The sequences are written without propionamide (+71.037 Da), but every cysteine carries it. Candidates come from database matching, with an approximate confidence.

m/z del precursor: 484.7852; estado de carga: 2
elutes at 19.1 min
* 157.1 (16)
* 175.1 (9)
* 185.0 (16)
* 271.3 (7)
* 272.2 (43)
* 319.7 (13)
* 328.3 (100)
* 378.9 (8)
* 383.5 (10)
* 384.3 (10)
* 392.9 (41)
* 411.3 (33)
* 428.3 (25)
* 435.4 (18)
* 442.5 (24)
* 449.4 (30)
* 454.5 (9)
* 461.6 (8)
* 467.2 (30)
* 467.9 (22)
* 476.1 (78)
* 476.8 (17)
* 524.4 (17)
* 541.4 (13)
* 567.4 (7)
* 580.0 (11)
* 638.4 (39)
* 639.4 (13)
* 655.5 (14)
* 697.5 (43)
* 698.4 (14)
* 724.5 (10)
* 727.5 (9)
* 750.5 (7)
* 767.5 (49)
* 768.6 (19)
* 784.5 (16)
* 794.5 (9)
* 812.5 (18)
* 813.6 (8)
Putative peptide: ALENIRPR (99%)
Formula: C41H73N15O12 | Intensity explained: 73% | Bond coverage: 6 of 7
Fragment matches: y1-H2O or a2 157.1, y1 175.1, b2 185.0, y4 2+ 271.3, y2 272.2, y5 2+ 328.3, y6 2+ 392.9, b4-NH3 or y3-NH3 411.3, b4 or y3 428.3, y7 2+ 449.4, p-H2O 2+ 476.1, y4-NH3 or b5-NH3 524.4, y4 541.4, y5-NH3 638.4, y5-NH3 M+1 639.4, y5 655.5, b6 697.5, b6 M+1 698.4, y6-NH3 767.5, y6-NH3 M+1 768.6, y6 784.5, b7 794.5

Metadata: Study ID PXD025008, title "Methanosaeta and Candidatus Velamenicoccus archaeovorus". The sample: run type: fraction series; organism: Methanosaeta and Candidatus Velamenicoccus archaeovorus (enrichment culture); material: cells; medium: methanogenic medium with limonene as carbon source; fraction: gel slice 10. Enzymatic digestion was performed using trypsin. Instrument = LTQ Orbitrap Velos; fragmentation = CID. Fragment tolerance: 0.5 m/z.